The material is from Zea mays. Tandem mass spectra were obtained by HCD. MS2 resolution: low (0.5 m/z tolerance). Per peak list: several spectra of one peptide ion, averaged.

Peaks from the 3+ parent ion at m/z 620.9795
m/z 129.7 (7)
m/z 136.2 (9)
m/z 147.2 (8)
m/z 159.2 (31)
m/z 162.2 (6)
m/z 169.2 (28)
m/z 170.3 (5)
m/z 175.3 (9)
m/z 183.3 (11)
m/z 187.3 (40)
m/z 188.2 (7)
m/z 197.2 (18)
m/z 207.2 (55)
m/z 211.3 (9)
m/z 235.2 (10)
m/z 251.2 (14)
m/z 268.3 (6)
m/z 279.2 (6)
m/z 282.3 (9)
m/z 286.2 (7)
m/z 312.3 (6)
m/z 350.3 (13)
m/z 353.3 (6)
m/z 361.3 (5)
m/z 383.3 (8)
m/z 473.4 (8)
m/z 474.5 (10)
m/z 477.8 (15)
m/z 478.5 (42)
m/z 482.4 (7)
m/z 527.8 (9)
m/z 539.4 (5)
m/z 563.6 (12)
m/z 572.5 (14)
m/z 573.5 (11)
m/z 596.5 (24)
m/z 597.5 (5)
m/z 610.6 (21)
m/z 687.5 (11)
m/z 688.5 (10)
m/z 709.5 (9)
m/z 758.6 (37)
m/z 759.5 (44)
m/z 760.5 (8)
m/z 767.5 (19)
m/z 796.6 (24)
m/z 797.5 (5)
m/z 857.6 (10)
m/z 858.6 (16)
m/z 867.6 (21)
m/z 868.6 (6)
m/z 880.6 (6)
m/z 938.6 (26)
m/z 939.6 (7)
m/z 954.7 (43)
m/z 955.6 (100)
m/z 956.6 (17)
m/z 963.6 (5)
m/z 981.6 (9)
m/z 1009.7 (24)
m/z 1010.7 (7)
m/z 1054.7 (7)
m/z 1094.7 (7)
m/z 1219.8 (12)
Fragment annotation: 175.3 y1, 312.3 y2, 539.4 y4, 596.5 y5, 709.5 y6, 796.6 y7, 867.6 y8, 938.6 y9, 1009.7 y10, 1219.8 y12, 610.6 y12^2+, 235.2 b2, 350.3 b3, 207.2 a2, 136.2 imm(Y), 597.5 y5 M+1, 797.5 y7 M+1, 868.6 y8 M+1, 939.6 y9 M+1, 1010.7 y10 M+1
Best candidate: SFDYEPLAAASIGQVHR
Certainty: 0.99
Modified residues: none; Explained intensity: 30%; Bond coverage: 12 of 16